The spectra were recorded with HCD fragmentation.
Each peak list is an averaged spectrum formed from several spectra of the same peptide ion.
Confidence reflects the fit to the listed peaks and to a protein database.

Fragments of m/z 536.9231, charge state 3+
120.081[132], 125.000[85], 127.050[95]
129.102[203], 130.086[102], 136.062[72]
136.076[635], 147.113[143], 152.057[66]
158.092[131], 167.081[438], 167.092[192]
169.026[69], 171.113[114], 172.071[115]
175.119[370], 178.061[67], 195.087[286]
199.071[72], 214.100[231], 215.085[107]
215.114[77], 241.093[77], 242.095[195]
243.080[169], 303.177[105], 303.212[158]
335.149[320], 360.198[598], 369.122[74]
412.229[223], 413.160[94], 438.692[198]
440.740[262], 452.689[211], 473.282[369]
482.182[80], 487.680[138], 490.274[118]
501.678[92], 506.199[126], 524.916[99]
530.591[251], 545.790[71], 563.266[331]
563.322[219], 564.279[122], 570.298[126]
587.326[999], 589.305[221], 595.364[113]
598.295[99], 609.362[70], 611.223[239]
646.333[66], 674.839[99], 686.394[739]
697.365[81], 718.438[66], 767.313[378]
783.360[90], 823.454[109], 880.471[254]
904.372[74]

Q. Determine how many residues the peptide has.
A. 16 amino acid residues.

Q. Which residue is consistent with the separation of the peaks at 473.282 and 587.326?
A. The match is asparagine (N): gap 114.044, residue mass 114.043.

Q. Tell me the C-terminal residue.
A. R = arginine.

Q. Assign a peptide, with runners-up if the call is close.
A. QMGNS(-nh3)EVGHVNLGAGR, probability 0.99

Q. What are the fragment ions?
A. {"y1": 175.119, "y3": 303.177, "y4": 360.198, "y5": 473.282, "y6": 587.326, "y7": 686.394, "y8": 823.454, "y8(2+)": 412.229, "y9": 880.471, "y9(2+)": 440.740, "y10(2+)": 490.274, "y1-NH3": 158.092, "y2-NH3": 215.114, "y6-NH3": 570.298, "y11-H2O(2+)": 545.790, "b2-H2O": 242.095, "b2-NH3": 243.080, "b4-H2O": 413.160, "internal GH-CO": 167.092, "internal LG": 171.113, "internal GN": 172.071, "internal GH": 195.087}

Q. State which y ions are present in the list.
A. y1, y3, y4, y5, y6, y7, y8, y9 and y10.